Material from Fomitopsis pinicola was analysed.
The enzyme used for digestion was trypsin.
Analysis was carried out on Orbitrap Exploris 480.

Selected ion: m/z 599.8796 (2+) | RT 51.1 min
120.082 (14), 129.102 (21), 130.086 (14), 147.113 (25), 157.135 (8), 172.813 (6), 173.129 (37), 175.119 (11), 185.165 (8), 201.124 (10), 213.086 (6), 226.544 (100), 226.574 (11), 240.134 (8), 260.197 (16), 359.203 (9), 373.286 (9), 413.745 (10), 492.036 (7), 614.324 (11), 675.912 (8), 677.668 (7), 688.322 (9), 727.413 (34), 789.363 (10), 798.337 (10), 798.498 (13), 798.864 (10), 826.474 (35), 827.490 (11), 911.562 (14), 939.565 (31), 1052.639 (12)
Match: RLAADSIVLLK
How sure: 0.99
Not ruled out: none in contention
PTMs: none; Precursor error: +0.1 ppm; Matched intensity: 43%; Backbone bonds with an ion: 5 of 10; Neutral mass: 1197.745 Da
Fragment ions:
826.474	b8
727.413	b7
939.565	b9
147.113	y1
129.102	y1-H2O
260.197	y2
911.562	y9-H2O
130.086	y1-NH3
1052.639	b10
614.324	b6
413.745	b8²⁺
373.286	y3